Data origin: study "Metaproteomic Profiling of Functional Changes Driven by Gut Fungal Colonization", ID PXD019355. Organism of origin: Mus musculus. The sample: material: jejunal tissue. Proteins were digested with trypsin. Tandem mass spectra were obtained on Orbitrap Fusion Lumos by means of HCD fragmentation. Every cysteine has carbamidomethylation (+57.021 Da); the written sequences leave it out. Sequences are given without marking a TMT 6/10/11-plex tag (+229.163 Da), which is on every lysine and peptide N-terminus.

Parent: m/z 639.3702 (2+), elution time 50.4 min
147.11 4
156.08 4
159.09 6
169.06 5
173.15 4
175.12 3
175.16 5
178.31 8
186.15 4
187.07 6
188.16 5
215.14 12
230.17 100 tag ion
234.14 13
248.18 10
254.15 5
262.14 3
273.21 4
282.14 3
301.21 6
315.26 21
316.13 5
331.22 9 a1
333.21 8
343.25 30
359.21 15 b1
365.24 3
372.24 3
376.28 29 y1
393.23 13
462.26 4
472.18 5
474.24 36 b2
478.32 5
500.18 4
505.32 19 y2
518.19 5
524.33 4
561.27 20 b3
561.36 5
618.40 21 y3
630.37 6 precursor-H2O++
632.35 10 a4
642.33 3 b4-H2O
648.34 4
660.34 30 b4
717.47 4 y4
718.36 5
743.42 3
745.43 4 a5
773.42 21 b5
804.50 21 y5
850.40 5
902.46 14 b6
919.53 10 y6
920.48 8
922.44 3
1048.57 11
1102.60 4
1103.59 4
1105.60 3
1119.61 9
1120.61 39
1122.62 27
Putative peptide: EDSVIEK
ID confidence: 0.99
Modifications: only the fixed ones
Formula: C50[13C]8H98N10[15N]2O19
Calculated mass: 1276.7280 Da
Error: -1.7 ppm
Bonds covered: 6 of 6
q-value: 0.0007
Protein match: Mitochondrial proton/calcium exchanger protein (Letm1, Q9Z2I0)
Observed mass: 1276.726 Da
Specificity: one end was not made by the enzyme
Order not fixed by the main ion series: none